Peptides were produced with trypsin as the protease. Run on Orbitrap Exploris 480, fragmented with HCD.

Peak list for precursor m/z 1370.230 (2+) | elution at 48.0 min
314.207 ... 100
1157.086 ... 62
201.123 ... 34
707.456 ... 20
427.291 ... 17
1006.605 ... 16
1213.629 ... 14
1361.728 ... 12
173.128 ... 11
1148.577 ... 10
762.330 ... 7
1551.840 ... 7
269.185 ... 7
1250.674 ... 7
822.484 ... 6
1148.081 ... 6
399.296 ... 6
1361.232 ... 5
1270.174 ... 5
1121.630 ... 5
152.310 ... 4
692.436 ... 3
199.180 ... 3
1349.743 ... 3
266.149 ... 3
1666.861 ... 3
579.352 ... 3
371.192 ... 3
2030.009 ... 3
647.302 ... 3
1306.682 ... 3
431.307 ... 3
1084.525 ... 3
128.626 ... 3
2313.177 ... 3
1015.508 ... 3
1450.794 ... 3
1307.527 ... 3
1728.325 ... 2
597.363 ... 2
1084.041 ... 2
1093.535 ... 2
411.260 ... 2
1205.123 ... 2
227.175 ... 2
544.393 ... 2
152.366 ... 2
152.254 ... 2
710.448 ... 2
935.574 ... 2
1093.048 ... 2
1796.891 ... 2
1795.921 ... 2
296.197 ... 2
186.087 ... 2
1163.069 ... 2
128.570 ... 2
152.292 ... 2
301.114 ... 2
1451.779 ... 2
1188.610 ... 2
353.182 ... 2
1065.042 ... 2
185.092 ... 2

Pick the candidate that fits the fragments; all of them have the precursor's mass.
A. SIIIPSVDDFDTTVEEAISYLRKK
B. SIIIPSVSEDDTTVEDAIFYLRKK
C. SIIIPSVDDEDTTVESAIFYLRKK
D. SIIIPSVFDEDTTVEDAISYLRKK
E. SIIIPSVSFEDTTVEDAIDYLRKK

SIIIPSVSFEDTTVEDAIDYLRKK, choice E.

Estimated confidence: confident
Ions assigned: 314.207 b(3); 1157.086 y(20)++; 201.123 b(2); 707.456 y(5); 427.291 b(4); 1006.605 y(8); 1213.629 y(21)++; 1361.728 parent-NH3++; 173.128 a(2); 1148.577 y(20)-NH3++; 1551.840 y(13); 1250.674 y(10); 822.484 y(6); 1148.081 y(20)-H2O++; 399.296 a(4); 1361.232 parent-H2O++; 1270.174 y(22)++; 1121.630 y(9); 692.436 b(7)-H2O; 199.180 II-CO internal; 1349.743 y(11); 1666.861 y(14); 371.192 PSVS internal; 2030.009 y(17); 647.302 PSVSFE internal; 431.307 y(3); 2313.177 y(20); 1015.508 y(17)++; 1450.794 y(12); 411.260 IIPS internal; 1205.123 y(21)-NH3++; 227.175 II internal; 544.393 y(4); 710.448 b(7); 935.574 y(7); 1795.921 y(15); 296.197 b(3)-H2O; 1188.610 b(11); 1065.042 y(18)++; 185.092 PS internal